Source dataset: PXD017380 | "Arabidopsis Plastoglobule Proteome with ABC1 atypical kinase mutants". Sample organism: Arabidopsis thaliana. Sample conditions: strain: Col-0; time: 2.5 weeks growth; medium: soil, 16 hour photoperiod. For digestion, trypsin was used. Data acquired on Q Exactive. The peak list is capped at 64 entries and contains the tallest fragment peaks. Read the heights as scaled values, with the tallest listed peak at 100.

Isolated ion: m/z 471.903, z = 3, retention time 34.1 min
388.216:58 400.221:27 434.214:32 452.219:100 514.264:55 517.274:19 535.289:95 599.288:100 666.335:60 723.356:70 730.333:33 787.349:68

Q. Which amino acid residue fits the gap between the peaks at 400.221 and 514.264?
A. The gap equals 114.043 and corresponds to asparagine (N), which has a residue mass of 114.043.

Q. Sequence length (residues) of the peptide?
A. 13 residues in total.

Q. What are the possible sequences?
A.
* TINANIGMFGTM[+15.9949]K (99%)

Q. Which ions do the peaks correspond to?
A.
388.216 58 none
400.221 27 b4
434.214 32 none
452.219 100 y4
514.264 55 b5
517.274 19 none
535.289 95 y5-64
599.288 100 y5
666.335 60 y6-64
723.356 70 y7-64
730.333 33 y6
787.349 68 y7

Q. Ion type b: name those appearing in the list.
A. b4 and b5.

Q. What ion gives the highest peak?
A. Peak at m/z 599.288, assigned y5: the last 5 residues (FGTMK), charge 1+.